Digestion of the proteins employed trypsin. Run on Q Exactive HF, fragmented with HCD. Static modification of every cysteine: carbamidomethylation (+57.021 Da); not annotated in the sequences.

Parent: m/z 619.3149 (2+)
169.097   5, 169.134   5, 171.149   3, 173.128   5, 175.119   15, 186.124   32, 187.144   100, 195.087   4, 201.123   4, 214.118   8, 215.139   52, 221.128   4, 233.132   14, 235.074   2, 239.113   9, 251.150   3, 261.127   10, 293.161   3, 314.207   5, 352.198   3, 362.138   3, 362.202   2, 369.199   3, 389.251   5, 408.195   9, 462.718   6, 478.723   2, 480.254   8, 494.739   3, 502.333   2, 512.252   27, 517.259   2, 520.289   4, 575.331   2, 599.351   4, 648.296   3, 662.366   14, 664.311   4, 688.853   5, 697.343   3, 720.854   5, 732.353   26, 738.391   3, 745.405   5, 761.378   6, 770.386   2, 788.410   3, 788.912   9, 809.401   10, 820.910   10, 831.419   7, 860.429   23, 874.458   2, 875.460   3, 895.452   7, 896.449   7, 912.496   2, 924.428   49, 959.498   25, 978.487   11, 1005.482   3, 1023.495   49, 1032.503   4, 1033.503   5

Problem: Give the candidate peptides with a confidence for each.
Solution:
  TIVDM(+15.99)CLK(+86.04)R (0.90)

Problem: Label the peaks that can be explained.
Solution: 175.119 (y1 +R), 389.251 (y2 +K(+86.04)), 502.333 (y3 +L), 662.366 (y4 +C), 809.401 (y5 +M(+15.99)), 924.428 (y6 +D), 462.718 (y6++), 1023.495 (y7 +V), 512.252 (y7++), 215.139 (b2 +TI), 314.207 (b3 +V), 745.405 (y5-CH4SO), 860.429 (y6-CH4SO), 959.498 (y7-CH4SO), 1005.482 (y7-H2O), 480.254 (y7-CH4SO++), 187.144 (a2), 362.138 (internal VDM(+15.99))

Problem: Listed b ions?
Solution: b2 and b3.

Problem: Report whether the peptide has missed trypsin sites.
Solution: Missed sites: 0.

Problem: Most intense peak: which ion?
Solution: m/z 187.144, ion a2, the first 2 residues (TI), charge 1+, minus CO.